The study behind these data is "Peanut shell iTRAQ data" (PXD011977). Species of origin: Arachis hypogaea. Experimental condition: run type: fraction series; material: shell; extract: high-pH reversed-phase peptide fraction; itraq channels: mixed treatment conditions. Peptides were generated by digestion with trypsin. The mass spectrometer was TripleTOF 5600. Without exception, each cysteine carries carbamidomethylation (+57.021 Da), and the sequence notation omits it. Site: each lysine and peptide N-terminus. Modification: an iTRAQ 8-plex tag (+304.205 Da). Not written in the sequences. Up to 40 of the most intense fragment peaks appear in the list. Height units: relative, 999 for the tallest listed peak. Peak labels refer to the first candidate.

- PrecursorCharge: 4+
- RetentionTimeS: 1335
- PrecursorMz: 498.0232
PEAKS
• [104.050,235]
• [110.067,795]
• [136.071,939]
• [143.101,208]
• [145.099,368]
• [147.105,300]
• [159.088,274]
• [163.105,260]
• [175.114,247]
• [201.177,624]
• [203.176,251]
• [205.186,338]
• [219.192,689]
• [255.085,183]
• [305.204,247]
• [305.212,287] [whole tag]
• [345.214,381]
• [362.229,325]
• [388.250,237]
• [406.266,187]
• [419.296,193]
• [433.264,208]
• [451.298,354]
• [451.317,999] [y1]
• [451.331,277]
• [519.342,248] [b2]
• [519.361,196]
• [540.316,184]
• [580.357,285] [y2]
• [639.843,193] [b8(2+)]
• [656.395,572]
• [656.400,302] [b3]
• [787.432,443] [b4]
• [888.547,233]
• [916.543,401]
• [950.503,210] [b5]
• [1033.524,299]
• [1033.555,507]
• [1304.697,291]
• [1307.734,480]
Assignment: TLHMYTLNMEK
Confidence: 99%
Formula: C74[13C]14H145N21[15N]2O24S2
Theoretical neutral mass: 1988.0685 Da
Precursor mass error: -2.4 ppm
Bond coverage: 7 of 10
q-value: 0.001
Observed mass: 1988.064 Da